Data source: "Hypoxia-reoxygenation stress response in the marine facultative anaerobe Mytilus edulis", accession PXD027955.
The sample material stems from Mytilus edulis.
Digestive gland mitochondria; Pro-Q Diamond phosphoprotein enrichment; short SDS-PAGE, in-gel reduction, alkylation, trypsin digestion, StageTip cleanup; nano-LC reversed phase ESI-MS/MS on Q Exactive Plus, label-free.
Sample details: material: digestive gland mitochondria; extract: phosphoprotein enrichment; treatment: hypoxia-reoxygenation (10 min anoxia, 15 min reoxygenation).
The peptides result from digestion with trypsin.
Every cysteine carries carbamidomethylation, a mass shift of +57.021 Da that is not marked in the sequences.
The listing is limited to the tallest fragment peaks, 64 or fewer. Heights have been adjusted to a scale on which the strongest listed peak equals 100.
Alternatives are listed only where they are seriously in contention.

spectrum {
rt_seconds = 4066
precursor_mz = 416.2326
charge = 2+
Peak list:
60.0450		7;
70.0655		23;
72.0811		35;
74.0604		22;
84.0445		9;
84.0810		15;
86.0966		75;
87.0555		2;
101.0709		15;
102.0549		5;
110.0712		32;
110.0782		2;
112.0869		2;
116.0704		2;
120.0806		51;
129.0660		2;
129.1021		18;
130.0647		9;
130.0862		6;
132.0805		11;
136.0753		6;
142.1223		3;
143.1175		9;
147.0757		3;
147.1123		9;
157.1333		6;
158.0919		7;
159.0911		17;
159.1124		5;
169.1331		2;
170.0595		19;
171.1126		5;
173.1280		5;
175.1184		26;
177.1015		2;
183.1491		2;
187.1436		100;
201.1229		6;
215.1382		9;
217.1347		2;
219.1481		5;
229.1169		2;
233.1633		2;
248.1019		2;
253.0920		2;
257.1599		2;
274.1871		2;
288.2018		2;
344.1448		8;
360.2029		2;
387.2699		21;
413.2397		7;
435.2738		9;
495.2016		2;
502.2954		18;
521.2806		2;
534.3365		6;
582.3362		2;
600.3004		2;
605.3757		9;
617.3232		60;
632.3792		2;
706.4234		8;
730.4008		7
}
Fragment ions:
72.0811 V immonium
74.0604 a1
86.0966 L/I immonium
112.0869 R-NH3 immonium
158.0919 y1-NH3
175.1184 y1
187.1436 a2
201.1229 internal-LD-CO
215.1382 b2
229.1169 internal-LD
257.1599 y2-NH3
274.1871 y2
344.1448 internal-LDD
387.2699 y3
502.2954 y4
600.3004 y5-NH3
617.3232 y5
730.4008 y6
Assignment: TLDDLVR [secure]
Mods: none; Formula: C35H62N10O13; Calculated monoisotopic mass: 830.4498 Da; Mass error: +1.0 ppm; Matched intensity: 53%; Cleavages seen: 6 of 6; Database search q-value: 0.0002; Precursor neutral mass: 830.451 Da